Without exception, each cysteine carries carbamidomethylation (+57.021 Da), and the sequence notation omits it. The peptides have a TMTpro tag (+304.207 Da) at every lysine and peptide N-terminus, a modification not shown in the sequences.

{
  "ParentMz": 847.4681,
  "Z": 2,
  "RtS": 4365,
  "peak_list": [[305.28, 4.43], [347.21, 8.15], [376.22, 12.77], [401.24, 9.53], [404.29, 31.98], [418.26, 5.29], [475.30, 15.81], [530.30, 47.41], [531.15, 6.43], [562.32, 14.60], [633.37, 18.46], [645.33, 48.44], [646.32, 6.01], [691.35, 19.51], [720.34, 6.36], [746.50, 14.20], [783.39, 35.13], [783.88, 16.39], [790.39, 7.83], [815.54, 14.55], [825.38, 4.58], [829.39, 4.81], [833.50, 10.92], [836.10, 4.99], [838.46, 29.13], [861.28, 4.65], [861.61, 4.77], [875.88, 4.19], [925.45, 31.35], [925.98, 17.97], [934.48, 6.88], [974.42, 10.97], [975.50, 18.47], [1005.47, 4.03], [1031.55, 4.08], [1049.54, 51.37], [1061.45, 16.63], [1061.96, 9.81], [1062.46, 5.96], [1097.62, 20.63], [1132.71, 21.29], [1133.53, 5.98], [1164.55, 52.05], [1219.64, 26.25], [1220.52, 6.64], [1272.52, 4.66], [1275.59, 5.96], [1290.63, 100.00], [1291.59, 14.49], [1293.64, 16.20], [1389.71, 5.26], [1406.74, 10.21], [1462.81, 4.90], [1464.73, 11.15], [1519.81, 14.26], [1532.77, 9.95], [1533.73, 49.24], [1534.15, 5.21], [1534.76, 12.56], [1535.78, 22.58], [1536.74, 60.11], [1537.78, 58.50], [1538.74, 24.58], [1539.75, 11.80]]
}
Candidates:
1. VASASLTDDELLR [0.99]
Elemental formula: C66[13C]7H125N17[15N]2O26; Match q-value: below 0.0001; Observed mass: 1692.922 Da; Residues whose order the peaks leave open: none
Fragment ions:
y12 1290.63
b9 1164.55
b8 1049.54
y5 645.33
y4 530.30
b1 404.29
precursor-H2O 2+ 838.46
y11 1219.64
y10 1132.71
b4 633.37
y9 1061.45
b10 1293.64
b2 475.30
b3 562.32
b6-H2O 815.54
y12 isotope 1291.59
b12 1519.81
a1 376.22
y8 974.42
b6 833.50
b11 1406.74
y3 401.24
b7 934.48
y11 isotope 1220.52
y4 isotope 531.15
b5 720.34
y5 isotope 646.32
y10 isotope 1133.53
b10-H2O 1275.59
b11-NH3 1389.71
y12-H2O 1272.52
y7 861.28
b8-H2O 1031.55

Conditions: Sample from Streptomyces formicae. Recorded for this sample: material: whole-cell biomass; medium: SFM agar; time: 5 days growth. Cleaved with trypsin. MS2 spectra: CID, acquired on Orbitrap Eclipse. Expect fragment mass errors of up to 0.5 m/z.